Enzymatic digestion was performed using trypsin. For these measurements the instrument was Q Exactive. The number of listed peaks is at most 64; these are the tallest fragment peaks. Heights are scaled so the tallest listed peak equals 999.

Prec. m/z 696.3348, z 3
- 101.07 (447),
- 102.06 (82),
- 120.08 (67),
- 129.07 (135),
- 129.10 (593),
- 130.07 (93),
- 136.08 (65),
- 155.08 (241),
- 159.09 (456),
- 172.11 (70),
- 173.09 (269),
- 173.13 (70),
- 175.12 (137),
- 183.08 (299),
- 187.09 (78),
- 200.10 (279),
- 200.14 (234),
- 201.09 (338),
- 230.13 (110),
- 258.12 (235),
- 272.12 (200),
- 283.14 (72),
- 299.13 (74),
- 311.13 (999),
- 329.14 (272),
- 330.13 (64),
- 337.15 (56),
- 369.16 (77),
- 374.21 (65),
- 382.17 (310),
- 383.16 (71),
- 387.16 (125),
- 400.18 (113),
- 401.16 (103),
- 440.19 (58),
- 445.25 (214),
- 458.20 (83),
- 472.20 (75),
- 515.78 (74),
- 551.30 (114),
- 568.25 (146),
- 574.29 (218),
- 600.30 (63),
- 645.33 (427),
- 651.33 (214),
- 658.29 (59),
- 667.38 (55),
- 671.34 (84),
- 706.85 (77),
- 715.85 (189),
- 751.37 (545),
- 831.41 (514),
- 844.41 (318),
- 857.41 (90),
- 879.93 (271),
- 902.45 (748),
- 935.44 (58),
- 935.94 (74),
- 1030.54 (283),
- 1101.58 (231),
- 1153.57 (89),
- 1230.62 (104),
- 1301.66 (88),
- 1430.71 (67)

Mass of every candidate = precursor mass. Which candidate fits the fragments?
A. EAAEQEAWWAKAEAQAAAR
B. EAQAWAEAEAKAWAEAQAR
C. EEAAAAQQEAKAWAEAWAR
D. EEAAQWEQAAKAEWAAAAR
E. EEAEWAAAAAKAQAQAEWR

Answer B: EAQAWAEAEAKAWAEAQAR.

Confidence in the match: 0.99
Ions assigned:
175.12 → y1
374.21 → y3
445.25 → y4
574.29 → y5
645.33 → y6
831.41 → y7
902.45 → y8
1030.54 → y9
515.78 → y9^2
1101.58 → y10
551.30 → y10^2
1230.62 → y11
1301.66 → y12
651.33 → y12^2
1430.71 → y13
715.85 → y13^2
751.37 → y14^2
844.41 → y15^2
879.93 → y16^2
201.09 → b2
329.14 → b3
706.85 → y13-H2O^2
935.44 → y17-NH3^2
183.08 → b2-H2O
311.13 → b3-H2O
382.17 → b4-H2O
568.25 → b5-H2O
102.06 → a1
173.09 → a2
172.11 → int. AQ-CO
200.10 → int. AQ
200.14 → int. AK
230.13 → int. AW-CO
258.12 → int. AW
272.12 → int. AEA
330.13 → int. EAE
401.16 → int. AEAE
101.07 → imm. Q
159.09 → imm. W
935.94 → y17-NH3^2+i